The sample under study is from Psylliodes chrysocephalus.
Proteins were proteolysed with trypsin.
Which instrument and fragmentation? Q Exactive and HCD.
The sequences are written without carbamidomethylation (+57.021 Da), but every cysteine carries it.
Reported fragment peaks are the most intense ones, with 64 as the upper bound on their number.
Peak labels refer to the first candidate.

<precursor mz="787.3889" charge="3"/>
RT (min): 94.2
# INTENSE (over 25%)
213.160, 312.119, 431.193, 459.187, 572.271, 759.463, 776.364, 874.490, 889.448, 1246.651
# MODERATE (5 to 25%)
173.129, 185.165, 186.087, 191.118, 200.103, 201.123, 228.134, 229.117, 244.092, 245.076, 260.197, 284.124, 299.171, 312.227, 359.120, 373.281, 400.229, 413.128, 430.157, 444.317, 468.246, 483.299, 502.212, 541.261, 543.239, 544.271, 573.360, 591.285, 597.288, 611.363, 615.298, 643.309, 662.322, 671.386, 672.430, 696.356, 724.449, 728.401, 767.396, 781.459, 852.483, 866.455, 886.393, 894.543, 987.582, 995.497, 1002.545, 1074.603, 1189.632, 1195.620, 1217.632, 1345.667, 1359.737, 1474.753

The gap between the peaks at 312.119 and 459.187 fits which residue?
Delta = 147.068; match: phenylalanine (F) (residue mass 147.068).

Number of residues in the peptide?
Residues: 22.

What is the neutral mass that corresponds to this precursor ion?
2359.145 Da = 3 × (m/z − 1.00728).

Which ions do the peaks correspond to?
173.129 (internal SL-CO), 186.087 (internal AN), 201.123 (internal SL), 229.117 (internal DL), 244.092 (internal NE), 245.076 (internal ED), 260.197 (y2+), 284.124 (a3+), 299.171 (internal LAN), 312.119 (b3+), 359.120 (internal NED), 373.281 (y3+), 430.157 (internal ANED), 431.193 (a4+), 444.317 (y4+), 459.187 (b4+), 572.271 (b5+), 573.360 (y5+), 643.309 (b6+), 672.430 (y6+), 759.463 (y7+), 874.490 (y8+), 886.393 (b8+), 1074.603 (y10+), 1189.632 (y11+), 1246.651 (y12+), 1359.737 (y13+), 1474.753 (y14+)

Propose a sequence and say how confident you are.
- (pyro)-QEAFLANEDLGDSLDSVEALIK: secure, 99%
Looks chimeric with: VIVPSNIEPIDEVLNAVQNTLLNASNNTR/4 at m/z 787.67, with 213.160 (b2+), 312.227 (b3+), 591.285 (y5+), 662.322 (y6+), 776.364 (y7+), 852.483 (b8+), 889.448 (y8+)